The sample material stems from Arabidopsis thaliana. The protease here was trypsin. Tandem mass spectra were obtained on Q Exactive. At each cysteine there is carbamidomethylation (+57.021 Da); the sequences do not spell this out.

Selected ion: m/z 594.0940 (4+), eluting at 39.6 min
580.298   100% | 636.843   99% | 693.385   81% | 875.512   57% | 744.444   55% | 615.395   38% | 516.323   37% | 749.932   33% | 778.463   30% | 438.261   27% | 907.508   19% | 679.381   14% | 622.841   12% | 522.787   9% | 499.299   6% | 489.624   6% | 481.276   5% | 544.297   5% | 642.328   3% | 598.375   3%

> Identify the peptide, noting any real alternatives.
- RLFVLDYHDLLLPYVNKVR (99%)

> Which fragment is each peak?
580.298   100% [b9 2+] | 636.843   99% [b10 2+] | 693.385   81% [b11 2+] | 875.512   57% [y7] | 744.444   55% [b6] | 615.395   38% [y5] | 516.323   37% [?] | 749.932   33% [b12 2+] | 778.463   30% [y6] | 438.261   27% [y7 2+] | 907.508   19% [b7] | 679.381   14% [?] | 622.841   12% [?] | 522.787   9% [b8 2+] | 499.299   6% [b4-NH3] | 489.624   6% [y12 3+] | 481.276   5% [?] | 544.297   5% [?] | 642.328   3% [?] | 598.375   3% [y5-NH3]

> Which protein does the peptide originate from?
Lipoxygenase 2, chloroplastic (LOX2, P38418), residues 460 to 478; number of other genes with the same peptide: 4.

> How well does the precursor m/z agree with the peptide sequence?
By calculation the m/z is 594.0915, which means an error of +4.2 ppm.